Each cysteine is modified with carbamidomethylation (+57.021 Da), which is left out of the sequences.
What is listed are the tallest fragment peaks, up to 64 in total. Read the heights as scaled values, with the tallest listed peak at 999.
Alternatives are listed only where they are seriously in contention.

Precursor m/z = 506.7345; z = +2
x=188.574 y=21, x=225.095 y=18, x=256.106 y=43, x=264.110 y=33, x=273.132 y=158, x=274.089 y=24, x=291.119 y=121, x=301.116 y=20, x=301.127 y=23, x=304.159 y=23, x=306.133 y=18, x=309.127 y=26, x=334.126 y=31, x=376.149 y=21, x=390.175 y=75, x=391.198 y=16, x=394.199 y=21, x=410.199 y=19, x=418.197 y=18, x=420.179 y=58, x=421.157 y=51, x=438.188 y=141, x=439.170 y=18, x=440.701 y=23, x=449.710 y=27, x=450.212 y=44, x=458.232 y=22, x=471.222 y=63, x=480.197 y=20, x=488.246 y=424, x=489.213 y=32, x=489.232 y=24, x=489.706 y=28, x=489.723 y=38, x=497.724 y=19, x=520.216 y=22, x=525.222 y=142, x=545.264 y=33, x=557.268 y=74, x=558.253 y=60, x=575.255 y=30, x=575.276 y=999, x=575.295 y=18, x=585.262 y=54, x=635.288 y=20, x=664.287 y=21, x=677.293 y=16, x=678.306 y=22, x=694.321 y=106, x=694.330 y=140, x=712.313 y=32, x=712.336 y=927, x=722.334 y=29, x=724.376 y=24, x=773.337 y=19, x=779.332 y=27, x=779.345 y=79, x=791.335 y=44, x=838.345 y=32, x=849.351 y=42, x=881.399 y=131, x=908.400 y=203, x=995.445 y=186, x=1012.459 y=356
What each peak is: 225.095 = int(HS), 273.132 = a(2), 301.127 = b(2), 304.159 = y(2), 420.179 = b(3)-18, 421.157 = b(3)-17, 438.188 = b(3), 440.701 = y(7)-18^2+, 449.710 = y(7)^2+, 471.222 = y(4)-17, 488.246 = y(4), 497.724 = precursor-18^2+, 525.222 = b(4), 557.268 = y(5)-18, 558.253 = y(5)-17, 575.276 = y(5), 694.330 = y(6)-18, 712.336 = y(6), 838.345 = b(7), 1012.459 = precursor
Candidate: NWHSPSER - near certain, 99%
Calculated mass: 1011.4522 Da
Explained intensity: 67%
Bond coverage: 6 of 7
Protein match: Xaa-pro dipeptidyl-peptidase (CCNA_02237, A0A0H3CBJ5)
Residues: 532-539
Measured neutral mass: 1011.454 Da
Order not fixed by the main ion series: P5-S6

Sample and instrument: The sample originates from Caulobacter vibrioides NA1000. Washed cell pellets lysed by pressure disruption with 0.01% SDS; FASP with DTT/iodoacetamide and overnight trypsin digestion; nanoElute C18 25 cm nano-LC coupled to timsTOF Pro, DDA-PASEF, Mascot search. Proteolysis: trypsin. Note that the instrument was timsTOF Pro.